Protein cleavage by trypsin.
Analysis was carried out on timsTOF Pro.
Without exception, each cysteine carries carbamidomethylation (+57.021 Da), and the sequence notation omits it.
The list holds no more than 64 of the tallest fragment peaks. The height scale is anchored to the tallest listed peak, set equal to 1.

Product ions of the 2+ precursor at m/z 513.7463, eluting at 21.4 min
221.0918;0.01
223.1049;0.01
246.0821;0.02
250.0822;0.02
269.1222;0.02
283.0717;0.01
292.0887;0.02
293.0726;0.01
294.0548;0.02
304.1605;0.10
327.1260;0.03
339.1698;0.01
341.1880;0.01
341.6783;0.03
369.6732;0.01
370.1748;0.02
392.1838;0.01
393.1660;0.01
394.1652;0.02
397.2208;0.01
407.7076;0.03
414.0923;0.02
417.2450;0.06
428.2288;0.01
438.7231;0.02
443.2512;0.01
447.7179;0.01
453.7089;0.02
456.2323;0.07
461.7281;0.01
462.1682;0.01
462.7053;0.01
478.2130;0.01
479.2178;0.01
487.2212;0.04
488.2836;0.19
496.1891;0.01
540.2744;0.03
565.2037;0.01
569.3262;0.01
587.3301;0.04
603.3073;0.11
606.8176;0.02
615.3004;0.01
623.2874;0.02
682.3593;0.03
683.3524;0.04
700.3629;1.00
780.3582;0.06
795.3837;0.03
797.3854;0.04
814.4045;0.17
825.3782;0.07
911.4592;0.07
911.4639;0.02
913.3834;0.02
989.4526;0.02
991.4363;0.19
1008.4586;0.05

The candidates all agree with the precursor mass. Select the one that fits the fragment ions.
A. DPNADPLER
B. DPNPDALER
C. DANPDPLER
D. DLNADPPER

Which one? B, DPNPDALER. Number of matched b and y ions: 8 for A, 10 for B, 4 for C and 3 for D.

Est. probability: 99%
Annotated peaks: 304.1605 (y2), 417.2450 (y3), 488.2836 (y4), 603.3073 (y5), 700.3629 (y6), 814.4045 (y7), 407.7076 (y7++), 911.4592 (y8), 456.2323 (y8++), 327.1260 (b3), 682.3593 (y6-H2O), 341.6783 (y6-H2O++), 797.3854 (y7-NH3), 447.7179 (y8-NH3++)